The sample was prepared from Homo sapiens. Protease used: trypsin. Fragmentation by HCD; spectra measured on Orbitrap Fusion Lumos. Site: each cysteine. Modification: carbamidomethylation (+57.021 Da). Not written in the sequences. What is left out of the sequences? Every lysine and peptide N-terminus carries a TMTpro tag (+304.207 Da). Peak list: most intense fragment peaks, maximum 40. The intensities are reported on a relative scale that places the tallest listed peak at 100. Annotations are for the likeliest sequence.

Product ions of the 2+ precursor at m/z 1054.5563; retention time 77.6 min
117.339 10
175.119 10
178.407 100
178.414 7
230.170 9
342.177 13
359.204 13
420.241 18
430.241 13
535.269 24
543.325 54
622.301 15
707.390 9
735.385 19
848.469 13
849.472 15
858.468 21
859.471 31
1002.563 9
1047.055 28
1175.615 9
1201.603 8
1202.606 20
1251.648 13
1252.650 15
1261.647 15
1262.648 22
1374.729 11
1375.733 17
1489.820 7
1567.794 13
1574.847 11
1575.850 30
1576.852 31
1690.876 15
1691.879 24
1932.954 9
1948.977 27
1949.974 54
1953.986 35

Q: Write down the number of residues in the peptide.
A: Residues: 17.

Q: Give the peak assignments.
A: 175.119 is y1 +R; 359.204 is y3 +PS; 430.241 is y4 +A; 543.325 is y5 +I; 858.468 is y8 +VTD; 420.241 is b1 +D; 535.269 is b2 +D; 622.301 is b3 +S; 735.385 is b4 +I; 848.469 is b5 +I; 342.177 is y3-17; 707.390 is a4

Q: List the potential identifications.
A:
* DDSIISSLDVTDIAPSR [0.99]